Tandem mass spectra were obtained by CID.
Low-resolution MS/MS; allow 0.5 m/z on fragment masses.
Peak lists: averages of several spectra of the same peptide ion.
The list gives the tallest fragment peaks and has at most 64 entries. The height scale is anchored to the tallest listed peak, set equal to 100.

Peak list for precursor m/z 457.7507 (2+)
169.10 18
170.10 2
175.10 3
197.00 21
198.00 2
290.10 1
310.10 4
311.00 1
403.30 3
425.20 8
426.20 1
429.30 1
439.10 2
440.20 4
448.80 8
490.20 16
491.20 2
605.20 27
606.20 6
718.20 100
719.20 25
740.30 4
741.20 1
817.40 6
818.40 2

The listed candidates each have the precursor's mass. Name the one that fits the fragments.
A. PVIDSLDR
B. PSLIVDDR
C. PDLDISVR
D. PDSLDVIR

Answer: A

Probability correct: 0.99
Interpreted peaks: 169.10 = a2 | 175.10 = y1 | 197.00 = b2 | 290.10 = y2 | 310.10 = b3 | 403.30 = y3 | 425.20 = b4 | 426.20 = b4 iso1 | 448.80 = precursor-H2O^2+ | 490.20 = y4 | 491.20 = y4 iso1 | 605.20 = y5 | 606.20 = y5 iso1 | 718.20 = y6 | 719.20 = y6 iso1 | 740.30 = b7 | 741.20 = b7 iso1 | 817.40 = y7 | 818.40 = y7 iso1